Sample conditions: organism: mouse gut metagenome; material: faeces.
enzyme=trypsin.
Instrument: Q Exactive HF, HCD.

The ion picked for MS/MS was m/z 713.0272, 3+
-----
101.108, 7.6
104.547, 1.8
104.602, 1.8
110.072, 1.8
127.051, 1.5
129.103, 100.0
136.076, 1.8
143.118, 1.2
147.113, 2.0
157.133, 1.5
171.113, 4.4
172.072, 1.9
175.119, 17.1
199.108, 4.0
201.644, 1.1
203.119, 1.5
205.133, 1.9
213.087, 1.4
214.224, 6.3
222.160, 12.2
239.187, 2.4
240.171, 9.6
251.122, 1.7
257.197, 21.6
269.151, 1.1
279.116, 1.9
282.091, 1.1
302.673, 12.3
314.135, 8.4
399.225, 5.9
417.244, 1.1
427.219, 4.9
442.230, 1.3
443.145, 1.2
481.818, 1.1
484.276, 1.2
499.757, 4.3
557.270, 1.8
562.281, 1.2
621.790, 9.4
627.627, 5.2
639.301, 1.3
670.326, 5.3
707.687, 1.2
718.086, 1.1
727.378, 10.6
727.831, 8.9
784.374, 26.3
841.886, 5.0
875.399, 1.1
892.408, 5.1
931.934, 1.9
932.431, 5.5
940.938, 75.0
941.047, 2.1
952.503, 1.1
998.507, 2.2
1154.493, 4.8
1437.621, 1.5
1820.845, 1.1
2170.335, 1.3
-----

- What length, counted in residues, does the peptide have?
  17 residues.

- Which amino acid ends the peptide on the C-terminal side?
  Arginine, i.e. R.

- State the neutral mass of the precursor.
  With 1.00728 as the proton mass, (m/z − 1.00728) × 3 = 2136.060 Da.

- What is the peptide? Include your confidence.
  #1 KKPTDIPDEDRDFYLER, firm

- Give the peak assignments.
  175.119 y(1)
417.244 y(3)
727.378 y(5)
998.507 y(7)
499.757 y(7)^2
557.270 y(8)^2
621.790 y(9)^2
727.831 y(11)^2
784.374 y(12)^2
841.886 y(13)^2
892.408 y(14)^2
940.938 y(15)^2
627.627 y(15)^3
670.326 y(16)^3
257.197 b(2)
129.103 b(2)^2
1437.621 y(11)-NH3
931.934 y(15)-H2O^2
932.431 y(15)-NH3^2
239.187 b(2)-H2O
240.171 b(2)-NH3
101.108 a(1)
171.113 int PT-CO
199.108 int PT
213.087 int PD
314.135 int PTD
427.219 int PTDI
442.230 int KPTD
639.301 int PTDIPD
136.076 immonium Y